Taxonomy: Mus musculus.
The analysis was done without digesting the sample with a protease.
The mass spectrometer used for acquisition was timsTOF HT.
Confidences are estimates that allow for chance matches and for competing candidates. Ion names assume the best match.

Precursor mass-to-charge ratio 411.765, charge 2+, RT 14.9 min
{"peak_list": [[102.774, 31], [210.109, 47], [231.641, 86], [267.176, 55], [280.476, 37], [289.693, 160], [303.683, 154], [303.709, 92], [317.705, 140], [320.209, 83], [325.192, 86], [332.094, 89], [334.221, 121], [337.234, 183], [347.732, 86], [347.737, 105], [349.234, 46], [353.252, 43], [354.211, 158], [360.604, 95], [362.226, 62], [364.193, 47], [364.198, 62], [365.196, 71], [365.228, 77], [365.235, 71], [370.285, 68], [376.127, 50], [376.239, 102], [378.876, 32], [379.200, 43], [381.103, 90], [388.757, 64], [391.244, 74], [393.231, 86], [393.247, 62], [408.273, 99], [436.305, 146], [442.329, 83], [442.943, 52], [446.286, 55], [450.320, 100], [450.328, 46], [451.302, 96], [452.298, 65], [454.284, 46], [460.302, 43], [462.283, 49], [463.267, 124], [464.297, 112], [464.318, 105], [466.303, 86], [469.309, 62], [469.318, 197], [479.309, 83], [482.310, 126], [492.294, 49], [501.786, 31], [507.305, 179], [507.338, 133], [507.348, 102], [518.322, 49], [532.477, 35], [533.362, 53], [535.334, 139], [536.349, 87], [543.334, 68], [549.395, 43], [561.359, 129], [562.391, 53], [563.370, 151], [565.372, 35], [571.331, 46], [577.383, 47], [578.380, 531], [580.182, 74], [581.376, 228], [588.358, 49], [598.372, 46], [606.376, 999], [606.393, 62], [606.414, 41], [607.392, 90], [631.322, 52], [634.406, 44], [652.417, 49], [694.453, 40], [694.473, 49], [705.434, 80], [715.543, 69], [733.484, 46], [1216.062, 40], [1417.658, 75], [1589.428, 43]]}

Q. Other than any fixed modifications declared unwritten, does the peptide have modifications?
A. No.

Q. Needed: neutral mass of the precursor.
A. Computed: 821.515 Da. Method: (m/z − 1.00728) × 2.

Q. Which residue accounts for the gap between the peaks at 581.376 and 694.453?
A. The gap amounts to 113.077; the matching residue is leucine or isoleucine (L/I) at residue mass 113.084.

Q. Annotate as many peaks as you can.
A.
303.683  b6^2
347.732  y6^2
354.211  y3
365.228  internal-KVH
376.239  y7^2
451.302  b5-H2O
464.297  internal-KVHV
469.318  b5
581.376  y5
588.358  b6-H2O
606.376  b6
694.453  y6
705.434  b7

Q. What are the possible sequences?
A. {"AGIKVHVV": "99%"}

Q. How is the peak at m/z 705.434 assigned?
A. Ion: b7. m/z: 705.434. Corresponds to the first 7 residues (AGIKVHV), charge 1+.

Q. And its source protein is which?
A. NFX1-type zinc finger-containing protein 1 (Znfx1, Q8R151), residues 1170 to 1177.

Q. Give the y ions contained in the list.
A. y3, y5, y6 and y7.